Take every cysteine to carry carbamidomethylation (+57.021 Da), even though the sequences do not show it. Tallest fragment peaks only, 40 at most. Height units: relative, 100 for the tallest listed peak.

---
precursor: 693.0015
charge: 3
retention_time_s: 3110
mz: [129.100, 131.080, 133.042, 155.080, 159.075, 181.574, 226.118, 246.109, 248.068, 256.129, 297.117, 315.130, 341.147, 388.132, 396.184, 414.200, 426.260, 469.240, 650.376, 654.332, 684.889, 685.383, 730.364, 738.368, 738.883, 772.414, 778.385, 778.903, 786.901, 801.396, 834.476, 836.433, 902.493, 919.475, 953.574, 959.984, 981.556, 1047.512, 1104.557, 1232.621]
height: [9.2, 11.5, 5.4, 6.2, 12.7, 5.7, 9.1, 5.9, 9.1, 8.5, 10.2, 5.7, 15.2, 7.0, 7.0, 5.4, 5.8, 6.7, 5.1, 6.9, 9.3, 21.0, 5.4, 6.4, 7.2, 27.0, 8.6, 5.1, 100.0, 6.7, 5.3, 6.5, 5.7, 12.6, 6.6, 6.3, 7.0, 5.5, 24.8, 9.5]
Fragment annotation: 772.41 y6 | 919.48 y7 | 1104.56 y9 | 738.37 y13++ | 786.90 y14++ | 836.43 y15++ | 959.98 y17++ | 159.08 b2 | 246.11 b3 | 778.39 y14-NH3++ | 388.13 b4-H2O | 131.08 a2 | 155.08 internal-PG | 226.12 internal-PGA | 248.07 internal-SC | 341.15 internal-PGAD | 469.24 internal-PGADK | 133.04 imm(C(cam))
Proposed sequence: SASCVPGADKGQFPNLCRL 90%
Modified residues: only the fixed ones
Molecular formula: C87H141N27O28S2
Cleavages seen: 8 of 18
Protein match: Lactotransferrin (LTF, P02788)
Protein positions: 173-191
Taxon: Homo sapiens
Measured neutral mass: 2075.983 Da

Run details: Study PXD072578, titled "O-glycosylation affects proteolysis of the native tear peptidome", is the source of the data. Organism: Homo sapiens. Recorded for this sample: material: tear fluid; extract: endogenous peptides (10 kDa filtrate). The spectra come from peptides that were not subjected to protease digestion. Acquired on Orbitrap Eclipse with HCD.